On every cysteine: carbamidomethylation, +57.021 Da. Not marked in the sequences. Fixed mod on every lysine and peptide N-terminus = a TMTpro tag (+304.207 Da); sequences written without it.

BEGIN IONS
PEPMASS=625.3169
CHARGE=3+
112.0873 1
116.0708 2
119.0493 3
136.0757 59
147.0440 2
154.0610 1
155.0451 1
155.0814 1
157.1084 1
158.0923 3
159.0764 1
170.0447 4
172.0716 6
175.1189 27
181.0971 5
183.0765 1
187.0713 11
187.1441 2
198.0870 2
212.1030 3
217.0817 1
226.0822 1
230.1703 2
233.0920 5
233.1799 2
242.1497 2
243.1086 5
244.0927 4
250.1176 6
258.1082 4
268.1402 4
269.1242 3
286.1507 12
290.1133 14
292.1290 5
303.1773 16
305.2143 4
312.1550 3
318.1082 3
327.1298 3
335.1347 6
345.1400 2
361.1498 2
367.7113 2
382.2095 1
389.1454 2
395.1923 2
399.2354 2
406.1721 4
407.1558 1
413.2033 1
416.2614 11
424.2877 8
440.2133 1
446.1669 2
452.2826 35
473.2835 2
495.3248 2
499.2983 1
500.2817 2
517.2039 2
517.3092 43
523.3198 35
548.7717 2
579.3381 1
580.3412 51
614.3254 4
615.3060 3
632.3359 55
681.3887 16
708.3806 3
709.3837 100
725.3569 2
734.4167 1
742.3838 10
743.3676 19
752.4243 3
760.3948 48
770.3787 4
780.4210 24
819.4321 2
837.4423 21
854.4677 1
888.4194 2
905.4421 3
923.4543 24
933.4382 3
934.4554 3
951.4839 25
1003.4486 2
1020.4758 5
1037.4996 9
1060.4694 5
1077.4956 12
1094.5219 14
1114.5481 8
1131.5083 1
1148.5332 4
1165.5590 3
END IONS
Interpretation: FAGEAGNYQDTIQR - very strong, 99%
Modified residues: only the fixed ones
Elemental formula: C75[13C]7H125N21[15N]2O27
Monoisotopic mass: 1872.9291 Da
Mass error: -0.1 ppm
Explained intensity: 87%
Observed mass: 1872.929 Da
Order not shown by the fragments: none
Peak assignments: b4 = 709.38; imm Y = 136.08; y5 = 632.34; b3 = 580.34; y6 = 760.39; y4 = 517.31; b1 = 452.28; b2 = 523.32; y1 = 175.12; b7 = 951.48; b5 = 780.42; y7 = 923.45; b6 = 837.44; y6-NH3 = 743.37; y2 = 303.18; a4 = 681.39; y9 = 1094.52; y2-NH3 = 286.15; y9-NH3 = 1077.50; internal-GE = 187.07; y3 = 416.26; y6-H2O = 742.38; y8 = 1037.50; a1 = 424.29; b8 = 1114.55; internal-GNY = 335.13; internal-GN = 172.07; internal-YQ = 292.13; internal-AGN = 243.11; y8-NH3 = 1020.48; y5-H2O = 614.33; y10-NH3 = 1148.53; cleaved tag = 305.21; internal-NYQ = 406.17; internal-AGE = 258.11; internal-QD = 244.09; y10 = 1165.56; a5 = 752.42; b7-NH3 = 934.46; y7-H2O = 905.44; y1-NH3 = 158.09; internal-QDT-H2O = 327.13; y5-NH3 = 615.31; y3-NH3 = 399.24; a2 = 495.32; b6-H2O = 819.43; internal-IQ = 242.15; internal-QDT = 345.14; y4-NH3 = 500.28; internal-DT = 217.08; imm R-NH3 = 112.09; y4-H2O = 499.30; internal-YQD = 407.16; y1-H2O = 157.11; internal-GE-CO = 159.08

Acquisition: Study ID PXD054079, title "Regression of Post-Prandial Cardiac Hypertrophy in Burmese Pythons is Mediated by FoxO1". This one is from Python bivittatus. The proteins underwent trypsin digestion. Instrument of acquisition: Q Exactive HF-X. Fragments with a clear isotope pattern were recalculated as singly charged ions.